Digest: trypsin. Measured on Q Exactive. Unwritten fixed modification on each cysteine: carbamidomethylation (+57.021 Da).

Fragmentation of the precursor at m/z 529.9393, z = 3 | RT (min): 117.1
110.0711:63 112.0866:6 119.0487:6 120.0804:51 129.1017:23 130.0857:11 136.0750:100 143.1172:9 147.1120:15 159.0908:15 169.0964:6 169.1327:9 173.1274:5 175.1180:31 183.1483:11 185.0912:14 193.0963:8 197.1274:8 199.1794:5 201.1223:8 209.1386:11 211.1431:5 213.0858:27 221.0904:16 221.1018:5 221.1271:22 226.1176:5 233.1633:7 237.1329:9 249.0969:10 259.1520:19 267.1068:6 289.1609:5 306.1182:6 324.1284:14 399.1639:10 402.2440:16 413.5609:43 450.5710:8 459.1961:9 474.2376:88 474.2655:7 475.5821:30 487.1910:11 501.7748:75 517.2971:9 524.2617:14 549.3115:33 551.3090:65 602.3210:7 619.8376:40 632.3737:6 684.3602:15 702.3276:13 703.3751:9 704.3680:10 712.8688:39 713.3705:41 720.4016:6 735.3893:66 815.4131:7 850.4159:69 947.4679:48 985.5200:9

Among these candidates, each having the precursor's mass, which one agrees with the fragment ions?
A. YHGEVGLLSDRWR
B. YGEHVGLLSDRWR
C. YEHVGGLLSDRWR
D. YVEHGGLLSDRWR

The answer is B.

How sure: confident, 99%
Identified fragments: y1 +R 175.1180; y3 +RW 517.2971; y3++ 259.1520; y8++ 501.7748; y9++ +V 551.3090; y10++ +H 619.8376; y10+++ 413.5609; y11++ +E 684.3602; y12++ +G 712.8688; y12+++ 475.5821; b2 +YG 221.0904; b4 +EH 487.1910; y5-NH3 702.3276; y6-NH3 815.4131; y8-NH3 985.5200; a2 193.0963; a4 459.1961; precursor-NH3+++ 524.2617; LS-CO internal 173.1274; LS internal 201.1223; HV-CO internal 209.1386; HV internal 237.1329; EH-H2O internal 249.0969; EH internal 267.1068; GEH-H2O internal 306.1182; GEH internal 324.1284; imm. H 110.0711; imm. R-NH3 112.0866; imm. Y 136.0750; imm. W 159.0908; y12++ isotope 713.3705